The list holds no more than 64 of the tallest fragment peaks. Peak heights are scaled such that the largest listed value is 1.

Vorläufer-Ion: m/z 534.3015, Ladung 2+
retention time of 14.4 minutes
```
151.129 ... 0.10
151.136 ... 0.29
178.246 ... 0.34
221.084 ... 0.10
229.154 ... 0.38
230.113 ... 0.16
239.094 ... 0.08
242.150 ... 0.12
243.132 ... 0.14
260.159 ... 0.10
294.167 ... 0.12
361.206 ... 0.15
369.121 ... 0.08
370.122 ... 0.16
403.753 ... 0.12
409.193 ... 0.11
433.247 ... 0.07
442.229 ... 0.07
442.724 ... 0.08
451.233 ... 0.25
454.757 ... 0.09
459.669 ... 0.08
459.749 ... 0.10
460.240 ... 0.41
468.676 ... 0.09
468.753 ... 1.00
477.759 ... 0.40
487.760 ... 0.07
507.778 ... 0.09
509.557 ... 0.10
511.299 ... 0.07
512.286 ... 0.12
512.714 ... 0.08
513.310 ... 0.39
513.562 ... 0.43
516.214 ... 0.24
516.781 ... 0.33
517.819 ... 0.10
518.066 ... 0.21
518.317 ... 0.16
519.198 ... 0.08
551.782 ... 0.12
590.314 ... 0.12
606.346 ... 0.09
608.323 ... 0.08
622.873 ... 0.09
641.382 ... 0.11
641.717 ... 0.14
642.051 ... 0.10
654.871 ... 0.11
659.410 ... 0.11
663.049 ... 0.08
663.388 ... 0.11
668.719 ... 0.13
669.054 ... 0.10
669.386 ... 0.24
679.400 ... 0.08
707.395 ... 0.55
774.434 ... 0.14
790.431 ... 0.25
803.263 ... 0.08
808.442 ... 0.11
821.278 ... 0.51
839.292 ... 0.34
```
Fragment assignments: y2+ 260.159; y3+ 361.206; y6+ 659.410; y7+ 774.434; b2+ 294.167; b3+ 409.193; b5+ 608.323; b6+ 707.395; b7+ 808.442; b8++ 468.753; y2-H2O+ 242.150; y2-NH3+ 243.132; y5-H2O+ 513.310; b5-H2O+ 590.314; b7-H2O+ 790.431; b8-H2O++ 459.749; b8-NH3++ 460.240; a6+ 679.400
Sequences that fit:
1. HRDKAVTQL (99%)
Modifications: none; Mass error: +0.1 ppm; Matched intensity: 36%; From protein: O-phosphoseryl-tRNA(Sec) selenium transferase (SEPSECS, Q9HD40); Residues: 383-391; Observed mass: 1066.588 Da; Order not shown by the fragments: H1-R2, K4-A5

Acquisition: The analysed material came from Homo sapiens. A protease was not used on the sample before the peptides were measured. Dissociation method: CID.